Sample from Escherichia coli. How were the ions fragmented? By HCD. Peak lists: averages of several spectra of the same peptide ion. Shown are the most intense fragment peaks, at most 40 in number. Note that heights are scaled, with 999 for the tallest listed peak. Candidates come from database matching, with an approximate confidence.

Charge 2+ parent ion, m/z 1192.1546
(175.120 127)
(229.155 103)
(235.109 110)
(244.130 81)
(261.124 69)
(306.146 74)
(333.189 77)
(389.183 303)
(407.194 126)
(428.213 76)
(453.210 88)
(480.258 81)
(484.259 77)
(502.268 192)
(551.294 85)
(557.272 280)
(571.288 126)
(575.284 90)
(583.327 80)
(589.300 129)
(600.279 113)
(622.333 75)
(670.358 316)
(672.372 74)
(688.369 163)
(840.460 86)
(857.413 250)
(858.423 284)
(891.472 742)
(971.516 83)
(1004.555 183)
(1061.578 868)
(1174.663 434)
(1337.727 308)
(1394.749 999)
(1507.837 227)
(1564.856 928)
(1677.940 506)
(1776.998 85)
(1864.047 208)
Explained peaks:
y1: 175.120
y3: 333.189
y4: 480.258
y5: 551.294
y6: 622.333
y9: 891.472
y10: 1004.555
y11: 1061.578
y12: 1174.663
y13: 1337.727
y14: 1394.749
y15: 1507.837
y16: 1564.856
y17: 1677.940
y18: 1776.998
y19: 1864.047
b2: 235.109
b3: 306.146
b4: 407.194
b4-H2O: 389.183
b5-H2O: 502.268
b6-H2O: 589.300
b7-H2O: 688.369
TAA internal: 244.130
Shortlist:
1. SFATISVIGLGYIGLPTAAAFASR [secure]
Elemental formula: C111H175N27O31
Theoretical neutral mass: 2382.2947 Da
Explained intensity: 76%
Source protein: UDP-N-acetyl-D-mannosamine dehydrogenase (wecC, P27829)
Protein's organism: Escherichia coli